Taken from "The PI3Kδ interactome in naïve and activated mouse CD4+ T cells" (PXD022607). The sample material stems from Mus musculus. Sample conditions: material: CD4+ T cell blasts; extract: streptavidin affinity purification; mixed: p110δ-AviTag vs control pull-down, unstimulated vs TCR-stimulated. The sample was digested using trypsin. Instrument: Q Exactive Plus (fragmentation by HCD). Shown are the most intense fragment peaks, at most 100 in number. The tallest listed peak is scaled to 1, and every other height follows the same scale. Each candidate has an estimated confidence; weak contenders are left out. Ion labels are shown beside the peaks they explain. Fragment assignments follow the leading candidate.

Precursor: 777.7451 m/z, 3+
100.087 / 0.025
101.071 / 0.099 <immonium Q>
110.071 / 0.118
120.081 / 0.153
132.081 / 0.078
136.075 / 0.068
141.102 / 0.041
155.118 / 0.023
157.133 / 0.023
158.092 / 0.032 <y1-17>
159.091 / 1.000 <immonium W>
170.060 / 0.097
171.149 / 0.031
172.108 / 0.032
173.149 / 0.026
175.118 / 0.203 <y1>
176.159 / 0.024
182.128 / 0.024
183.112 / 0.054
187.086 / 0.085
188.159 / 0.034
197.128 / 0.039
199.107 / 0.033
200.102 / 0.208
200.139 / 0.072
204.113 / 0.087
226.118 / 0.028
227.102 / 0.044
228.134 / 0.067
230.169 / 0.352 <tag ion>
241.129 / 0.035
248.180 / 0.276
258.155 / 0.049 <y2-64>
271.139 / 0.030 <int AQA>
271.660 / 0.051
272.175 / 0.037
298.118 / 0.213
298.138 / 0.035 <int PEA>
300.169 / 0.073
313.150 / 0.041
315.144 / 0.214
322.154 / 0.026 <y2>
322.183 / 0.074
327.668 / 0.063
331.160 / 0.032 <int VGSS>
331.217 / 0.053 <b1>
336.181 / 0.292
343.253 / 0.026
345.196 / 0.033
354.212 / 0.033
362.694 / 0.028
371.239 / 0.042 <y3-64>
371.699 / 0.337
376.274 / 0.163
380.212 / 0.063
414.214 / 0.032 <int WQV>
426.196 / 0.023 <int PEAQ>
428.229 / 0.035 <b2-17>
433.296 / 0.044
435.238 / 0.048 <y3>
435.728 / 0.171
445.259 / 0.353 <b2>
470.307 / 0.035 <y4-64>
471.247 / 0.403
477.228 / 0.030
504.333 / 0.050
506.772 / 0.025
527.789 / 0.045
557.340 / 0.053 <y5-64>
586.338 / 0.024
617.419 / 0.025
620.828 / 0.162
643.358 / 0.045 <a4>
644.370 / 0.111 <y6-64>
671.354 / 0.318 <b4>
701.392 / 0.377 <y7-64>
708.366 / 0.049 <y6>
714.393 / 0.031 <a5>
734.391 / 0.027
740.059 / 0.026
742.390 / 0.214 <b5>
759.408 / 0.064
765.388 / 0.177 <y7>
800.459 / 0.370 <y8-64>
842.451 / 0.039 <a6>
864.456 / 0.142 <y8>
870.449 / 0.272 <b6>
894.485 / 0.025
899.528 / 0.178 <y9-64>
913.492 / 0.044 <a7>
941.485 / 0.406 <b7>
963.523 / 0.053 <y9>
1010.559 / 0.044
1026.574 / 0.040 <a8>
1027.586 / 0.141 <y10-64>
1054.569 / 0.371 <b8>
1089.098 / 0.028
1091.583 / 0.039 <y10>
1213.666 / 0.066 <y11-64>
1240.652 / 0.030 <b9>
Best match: (tmt)-TNPEAQALWQVVGSSVIM(ox)R, 99%
Mods: a TMT 6/10/11-plex tag on the N-terminus and oxidation on M18
Molecular formula: C99[13C]4H168N27[15N]O31S
Theoretical neutral mass: 2330.2256 Da
Matched intensity: 56%
Cleavages seen: 15 of 18
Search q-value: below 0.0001
Taxon: Mus musculus
Neutral mass: 2330.213 Da